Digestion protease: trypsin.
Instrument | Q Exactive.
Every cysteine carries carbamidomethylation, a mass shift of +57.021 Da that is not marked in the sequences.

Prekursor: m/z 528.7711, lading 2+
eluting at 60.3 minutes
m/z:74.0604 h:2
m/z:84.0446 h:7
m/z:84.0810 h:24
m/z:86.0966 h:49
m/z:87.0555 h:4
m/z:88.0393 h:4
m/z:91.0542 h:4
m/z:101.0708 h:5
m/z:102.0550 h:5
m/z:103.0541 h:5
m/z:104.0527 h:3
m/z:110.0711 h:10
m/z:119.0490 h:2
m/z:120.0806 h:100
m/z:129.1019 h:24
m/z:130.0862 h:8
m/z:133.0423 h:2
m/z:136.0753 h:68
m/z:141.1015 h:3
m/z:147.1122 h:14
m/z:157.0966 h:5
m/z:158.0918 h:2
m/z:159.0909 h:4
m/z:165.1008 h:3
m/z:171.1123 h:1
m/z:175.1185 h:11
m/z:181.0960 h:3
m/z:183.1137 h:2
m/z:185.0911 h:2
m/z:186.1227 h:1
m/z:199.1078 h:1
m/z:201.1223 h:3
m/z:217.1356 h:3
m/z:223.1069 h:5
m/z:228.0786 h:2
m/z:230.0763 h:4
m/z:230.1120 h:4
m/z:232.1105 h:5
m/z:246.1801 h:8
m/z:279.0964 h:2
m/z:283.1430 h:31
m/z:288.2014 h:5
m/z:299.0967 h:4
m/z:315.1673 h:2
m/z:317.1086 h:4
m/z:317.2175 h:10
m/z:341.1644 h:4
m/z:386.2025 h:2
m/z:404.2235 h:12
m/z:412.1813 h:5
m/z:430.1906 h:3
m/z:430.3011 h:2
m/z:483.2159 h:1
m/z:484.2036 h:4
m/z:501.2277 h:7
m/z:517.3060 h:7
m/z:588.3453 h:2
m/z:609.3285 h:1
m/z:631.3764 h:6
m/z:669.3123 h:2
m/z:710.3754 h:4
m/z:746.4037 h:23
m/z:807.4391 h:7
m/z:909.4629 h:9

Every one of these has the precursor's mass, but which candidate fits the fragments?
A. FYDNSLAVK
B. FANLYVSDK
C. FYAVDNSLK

Answer: A

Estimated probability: 99%
Peaks accounted for: 120.0806: immonium F; 136.0753: immonium Y; 86.0966: immonium L/I; 283.1430: a2; 84.0810: immonium K-NH3; 129.1019: y1-H2O; 746.4037: y7; 147.1122: y1; 317.2175: y3; 909.4629: y8; 246.1801: y2; 130.0862: y1-NH3; 631.3764: y6; 317.1086: int(DNS); 88.0393: immonium D; 87.0555: immonium N; 299.0967: int(DNS-H2O); 230.0763: int(DN); 201.1223: int(SL); 430.1906: int(DNSL); 315.1673: int(NSL); 183.1137: int(SL-H2O); 279.0964: int(YD); 386.2025: int(NSLA); 430.3011: y4; 171.1123: int(AV)